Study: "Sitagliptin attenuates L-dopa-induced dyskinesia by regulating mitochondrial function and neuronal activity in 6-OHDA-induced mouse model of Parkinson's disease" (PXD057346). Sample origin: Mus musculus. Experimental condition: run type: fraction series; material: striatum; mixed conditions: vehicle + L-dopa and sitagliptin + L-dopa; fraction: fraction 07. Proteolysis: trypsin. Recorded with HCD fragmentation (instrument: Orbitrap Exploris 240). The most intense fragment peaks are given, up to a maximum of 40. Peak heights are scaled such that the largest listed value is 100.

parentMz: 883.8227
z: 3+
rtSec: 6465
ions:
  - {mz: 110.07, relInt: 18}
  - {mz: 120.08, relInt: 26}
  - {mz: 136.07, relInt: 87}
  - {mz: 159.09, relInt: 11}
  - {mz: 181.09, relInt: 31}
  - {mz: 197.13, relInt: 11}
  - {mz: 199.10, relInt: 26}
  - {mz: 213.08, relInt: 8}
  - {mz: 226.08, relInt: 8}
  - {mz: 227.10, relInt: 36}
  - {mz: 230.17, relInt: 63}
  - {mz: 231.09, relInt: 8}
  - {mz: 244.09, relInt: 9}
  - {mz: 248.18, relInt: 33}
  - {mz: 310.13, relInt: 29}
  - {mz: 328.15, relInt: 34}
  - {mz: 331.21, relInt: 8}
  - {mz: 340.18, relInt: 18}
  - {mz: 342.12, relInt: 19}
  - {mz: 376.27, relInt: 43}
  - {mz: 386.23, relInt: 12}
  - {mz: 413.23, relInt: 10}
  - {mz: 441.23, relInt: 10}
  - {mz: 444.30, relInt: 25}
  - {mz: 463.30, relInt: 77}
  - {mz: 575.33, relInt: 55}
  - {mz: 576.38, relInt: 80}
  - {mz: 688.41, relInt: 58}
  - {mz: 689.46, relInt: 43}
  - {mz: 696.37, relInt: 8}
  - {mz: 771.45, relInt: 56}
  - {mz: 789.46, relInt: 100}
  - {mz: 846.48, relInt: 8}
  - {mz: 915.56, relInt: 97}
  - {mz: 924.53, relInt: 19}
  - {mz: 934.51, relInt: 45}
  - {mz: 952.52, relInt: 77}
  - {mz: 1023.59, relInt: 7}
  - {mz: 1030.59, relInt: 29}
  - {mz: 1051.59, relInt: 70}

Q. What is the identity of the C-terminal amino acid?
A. K, that is, lysine.

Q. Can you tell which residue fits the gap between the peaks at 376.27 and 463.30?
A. The spacing comes out at 87.03. That corresponds to serine (S), residue mass 87.03.

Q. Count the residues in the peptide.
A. Residues: 19.

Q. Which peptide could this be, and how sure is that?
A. [TMT6plex]-TLMITYVPTEIQDPEIISK[TMT6plex] (0.99)

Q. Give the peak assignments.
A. 789.46 b5, 915.56 y6, 136.07 immonium Y, 576.38 y3, 463.30 y2, 952.52 b6, 1051.59 b7, 230.17 cleaved tag, 688.41 b4, 771.45 b5-18, 575.33 b3, 934.51 b6-18, 376.27 y1, 689.46 y4, 227.10 int. PE, 328.15 int. PTE, 181.09 int. PT-18, 310.13 int. PTE-18, 1030.59 y7, 199.10 int. PT, 444.30 b2, 342.12 int. DPE, 924.53 a6, 340.18 int. PEI, 197.13 int. VP, 441.23 int. PTEI, 244.09 int. QD, 231.09 int. TE, 213.08 int. DP, 331.21 b1, 1023.59 a7

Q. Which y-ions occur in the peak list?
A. y1, y2, y3, y4, y6 and y7.

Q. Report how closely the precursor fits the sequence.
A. m/z calculated: 883.8324. Resulting error: -10.9 ppm.